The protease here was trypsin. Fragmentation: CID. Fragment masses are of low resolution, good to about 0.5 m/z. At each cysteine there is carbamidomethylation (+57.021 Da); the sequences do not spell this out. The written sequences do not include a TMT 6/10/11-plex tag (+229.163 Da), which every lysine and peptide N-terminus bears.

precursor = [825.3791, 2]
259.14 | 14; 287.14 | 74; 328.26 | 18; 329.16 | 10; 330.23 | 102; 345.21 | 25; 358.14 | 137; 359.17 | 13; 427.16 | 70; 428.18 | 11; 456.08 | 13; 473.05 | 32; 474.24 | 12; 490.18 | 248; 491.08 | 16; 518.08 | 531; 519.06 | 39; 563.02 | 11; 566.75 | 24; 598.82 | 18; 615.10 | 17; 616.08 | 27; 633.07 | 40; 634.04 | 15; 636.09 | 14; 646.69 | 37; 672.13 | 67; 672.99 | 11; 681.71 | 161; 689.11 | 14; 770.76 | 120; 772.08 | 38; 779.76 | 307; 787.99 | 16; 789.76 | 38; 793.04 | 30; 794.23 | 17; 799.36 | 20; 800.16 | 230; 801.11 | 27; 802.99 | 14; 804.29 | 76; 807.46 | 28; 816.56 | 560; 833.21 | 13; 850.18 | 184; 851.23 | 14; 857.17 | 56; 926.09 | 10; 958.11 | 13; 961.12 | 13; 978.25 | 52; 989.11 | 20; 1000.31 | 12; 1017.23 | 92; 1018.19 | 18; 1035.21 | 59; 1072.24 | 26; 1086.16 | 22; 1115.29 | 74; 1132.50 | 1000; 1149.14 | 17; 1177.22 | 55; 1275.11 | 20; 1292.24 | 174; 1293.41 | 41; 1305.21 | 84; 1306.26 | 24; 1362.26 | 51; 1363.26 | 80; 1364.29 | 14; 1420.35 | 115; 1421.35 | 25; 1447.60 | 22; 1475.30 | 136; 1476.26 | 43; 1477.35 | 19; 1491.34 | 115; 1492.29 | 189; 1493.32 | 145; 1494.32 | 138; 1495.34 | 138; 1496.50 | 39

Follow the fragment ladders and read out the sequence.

The precursor is at m/z 825.3791, its charge is 2+, and its neutral mass is 1648.744 Da.

Series: y; read from: C-terminus; start: water plus a proton (19.018):
y 345.21: +326.19 = a mass that would fit Y + Y
y 473.05: +127.84 = Q
y 633.07: +160.02 = C(+57.02)
y 793.04: +159.97 = C(+57.02)
y 850.18: +57.14 = G
y 978.25: +128.07 = Q
y 1035.21: +56.96 = G
y 1132.50: +97.29 = P
y 1292.24: +159.74 = C(+57.02)
y 1363.26: +71.02 = A
From the last y ion to the intact peptide (MH+): 286.49 = G with the terminal +229.16

Beginning at a proton (1.007), read the b ions from the N-terminus:
b1 287.14: +286.13 = G with the terminal +229.16
b2 358.14: +71.00 = A
b3 518.08: +159.94 = C(+57.02)
b5 672.13: +154.05 = perhaps G + P (order unknown)
b6 800.16: +128.03 = Q
b7 857.17: +57.01 = G
b8 1017.23: +160.06 = C(+57.02)
b9 1177.22: +159.99 = C(+57.02)
b10 1305.21: +127.99 = Q
b11 1362.26: +57.05 = G
b12 1475.30: +113.04 = L/I
Difference between MH+ less water and the last b ion: 156.44 = R

The assignment is GACPGQGCCQGLR, and calculation gives its mass as 1648.744 Da. Note that the steps do not separate L from I.

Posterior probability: 99%
Peak identities: y10 at 1132.50, prec-H2O^2 at 816.56, b3 at 518.08, a3 at 490.18, b6 at 800.16, y7 at 850.18, y11 at 1292.24, b2 at 358.14, b12 at 1475.30, a2 at 330.23, b8 at 1017.23, b10 at 1305.21, y12 at 1363.26, y10-NH3 at 1115.29, b1 at 287.14, b5 at 672.13, y9 at 1035.21, b7 at 857.17, b9 at 1177.22, y8 at 978.25, b11 at 1362.26, b12 M+1 at 1476.26, y11 M+1 at 1293.41, y5 at 633.07, b3 M+1 at 519.06, y11^2 at 646.69, y4 at 473.05, y6 at 793.04, b6 M+1 at 801.11, y5-NH3 at 616.08, y3 at 345.21, y10^2 at 566.75, b10 M+1 at 1306.26, y6 M+1 at 794.23, y5 M+1 at 634.04, y7 M+1 at 851.23, y12 M+1 at 1364.29, b2 M+1 at 359.17, y4 M+1 at 474.24, b5 M+1 at 672.99